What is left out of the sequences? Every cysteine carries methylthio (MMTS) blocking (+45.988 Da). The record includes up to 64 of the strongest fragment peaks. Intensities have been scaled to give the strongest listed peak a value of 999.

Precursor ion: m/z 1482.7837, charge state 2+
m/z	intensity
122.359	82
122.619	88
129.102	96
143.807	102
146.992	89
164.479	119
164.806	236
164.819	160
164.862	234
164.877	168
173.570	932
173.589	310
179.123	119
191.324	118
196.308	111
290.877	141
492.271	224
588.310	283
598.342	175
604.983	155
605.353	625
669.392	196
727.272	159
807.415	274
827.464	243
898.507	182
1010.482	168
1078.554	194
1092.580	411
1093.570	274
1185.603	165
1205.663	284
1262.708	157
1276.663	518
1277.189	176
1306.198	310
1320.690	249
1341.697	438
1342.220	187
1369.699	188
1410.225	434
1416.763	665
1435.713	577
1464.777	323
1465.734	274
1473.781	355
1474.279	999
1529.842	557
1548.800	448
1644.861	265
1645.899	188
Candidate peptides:
1. KVADALASAAGHLDDLPGALSALSDLHAHK | 90%
Modified residues: none; Molecular formula: C129H210N38O42; Share of listed intensity explained: 50%; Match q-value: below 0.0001; Protein match: Hemoglobin subunit alpha (Hba, P01942); Residues: 62-91; Protein's organism: Mus musculus; Precursor neutral mass: 2963.553 Da; Residues whose order the peaks leave open: K1-A7, S8-A9, G11-H12, P17-L20, S21-L23, S24-D25, H27-K30
What each peak is: 129.102 is y1-H2O, 492.271 is y4, 605.353 is y5, 669.392 is b7, 807.415 is y7, 827.464 is b9, 898.507 is b10, 1078.554 is y10, 1092.580 is b12, 1205.663 is b13, 1320.690 is b14, 1410.225 is y29-NH3 2+, 1416.763 is y14, 1435.713 is b15, 1473.781 is parent-H2O 2+, 1474.279 is parent-NH3 2+, 1529.842 is y15, 1548.800 is b16, 1644.861 is y16

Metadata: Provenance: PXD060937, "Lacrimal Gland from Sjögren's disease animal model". Sample species: Mus musculus. Conditions of this sample: material: lacrimal gland; strain: BALB/c; health: healthy control; time: 38 weeks of age; extract: urea lysate, S-Trap tryptic digest. Cleavage enzyme: trypsin. The peptide ions were fragmented by HCD; the mass spectrometer was Orbitrap Fusion ETD.